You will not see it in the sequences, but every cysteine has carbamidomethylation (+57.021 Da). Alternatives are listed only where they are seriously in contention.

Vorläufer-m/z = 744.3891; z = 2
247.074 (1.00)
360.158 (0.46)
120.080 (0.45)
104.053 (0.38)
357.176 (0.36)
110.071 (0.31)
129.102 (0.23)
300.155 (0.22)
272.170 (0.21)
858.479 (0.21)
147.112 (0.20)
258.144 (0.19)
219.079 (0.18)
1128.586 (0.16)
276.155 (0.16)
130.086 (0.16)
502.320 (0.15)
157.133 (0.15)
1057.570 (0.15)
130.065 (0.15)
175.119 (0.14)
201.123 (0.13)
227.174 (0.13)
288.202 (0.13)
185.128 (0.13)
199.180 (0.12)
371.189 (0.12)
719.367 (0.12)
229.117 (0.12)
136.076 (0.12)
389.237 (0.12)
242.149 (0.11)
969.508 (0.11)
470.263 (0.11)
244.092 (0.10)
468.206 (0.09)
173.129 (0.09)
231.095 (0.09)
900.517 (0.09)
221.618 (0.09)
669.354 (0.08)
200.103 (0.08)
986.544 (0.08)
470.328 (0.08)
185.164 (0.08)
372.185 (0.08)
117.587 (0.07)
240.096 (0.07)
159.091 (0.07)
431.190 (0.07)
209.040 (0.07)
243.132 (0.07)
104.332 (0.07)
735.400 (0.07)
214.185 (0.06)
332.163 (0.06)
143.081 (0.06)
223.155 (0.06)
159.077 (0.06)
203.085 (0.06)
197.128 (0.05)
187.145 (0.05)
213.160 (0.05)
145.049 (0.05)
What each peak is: 147.112 y1 +K, 276.155 y2 +E, 389.237 y3 +I, 502.320 y4 +L, 858.479 y7 +LDQ, 986.544 y8 +Q, 1057.570 y9 +A, 247.074 b2 +MD, 360.158 b3 +L, 431.190 b4 +A, 129.102 y1-18, 130.086 y1-17, 258.144 y2-18, 969.508 y8-17, 219.079 a2, 332.163 a3, 300.155 DLA internal, 357.176 QLD internal, 371.189 DLAA internal, 104.053 immonium M
Plausible peptides:
1) MDLAAQLDQLIEK	almost certain
Modifications: none
Error: -4.4 ppm
Share of listed intensity explained: 49%
Cleavages seen: 9 of 12
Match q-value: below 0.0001
Taxon: Nitrospira moscoviensis
Neutral mass: 1486.764 Da
Order taken from the database: M1-D2, L7-Q9

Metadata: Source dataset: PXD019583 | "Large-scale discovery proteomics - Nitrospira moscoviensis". Origin (species): Nitrospira moscoviensis. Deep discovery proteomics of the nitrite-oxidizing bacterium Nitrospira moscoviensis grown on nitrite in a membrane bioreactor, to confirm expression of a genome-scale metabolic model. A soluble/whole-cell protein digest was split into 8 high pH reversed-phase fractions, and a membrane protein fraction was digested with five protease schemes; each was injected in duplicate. Sample conditions: run type: fraction series; strain: M-1; genome: NZ_CP011801.1; material: cells; medium: NOB mineral salts medium with nitrite; setting: membrane bioreactor, steady state; extract: soluble protein fraction, high pH reversed-phase fractionated; fraction: high pH fraction 8. Enzymatic digestion was performed using trypsin. Instrument = Q Exactive.